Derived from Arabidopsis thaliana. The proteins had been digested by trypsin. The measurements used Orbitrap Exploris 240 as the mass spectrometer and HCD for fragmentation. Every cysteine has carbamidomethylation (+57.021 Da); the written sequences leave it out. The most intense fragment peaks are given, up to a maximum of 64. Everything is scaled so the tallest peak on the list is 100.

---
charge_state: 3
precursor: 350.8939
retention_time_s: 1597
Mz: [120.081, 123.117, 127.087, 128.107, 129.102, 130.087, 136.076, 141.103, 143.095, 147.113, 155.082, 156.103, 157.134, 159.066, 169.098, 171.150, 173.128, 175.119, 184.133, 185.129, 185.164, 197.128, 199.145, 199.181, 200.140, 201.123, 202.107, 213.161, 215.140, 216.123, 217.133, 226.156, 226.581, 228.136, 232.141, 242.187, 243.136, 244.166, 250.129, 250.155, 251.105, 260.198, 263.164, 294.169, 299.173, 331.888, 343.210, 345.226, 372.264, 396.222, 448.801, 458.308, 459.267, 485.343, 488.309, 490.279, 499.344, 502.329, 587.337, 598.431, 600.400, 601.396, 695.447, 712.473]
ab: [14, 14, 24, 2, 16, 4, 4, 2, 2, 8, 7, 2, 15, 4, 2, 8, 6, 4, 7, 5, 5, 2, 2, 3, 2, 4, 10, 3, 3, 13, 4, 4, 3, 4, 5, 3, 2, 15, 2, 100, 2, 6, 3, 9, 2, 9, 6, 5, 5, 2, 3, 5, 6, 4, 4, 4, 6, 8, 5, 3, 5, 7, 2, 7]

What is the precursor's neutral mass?
With 1.00728 as the proton mass, (m/z − 1.00728) × 3 = 1049.660 Da.

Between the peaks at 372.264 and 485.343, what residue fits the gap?
Gap 113.079: leucine or isoleucine (L/I), residue mass 113.084.

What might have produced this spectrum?
GPALNLLKPK (very high)

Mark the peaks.
127.087: a2
129.102: y1-H2O
244.166: y2
331.888: y9³⁺
147.113: y1
155.082: b2
712.473: y6
372.264: y3
485.343: y4
226.156: y2-H2O
130.087: y1-NH3
448.801: y8²⁺
598.431: y5
695.447: y6-NH3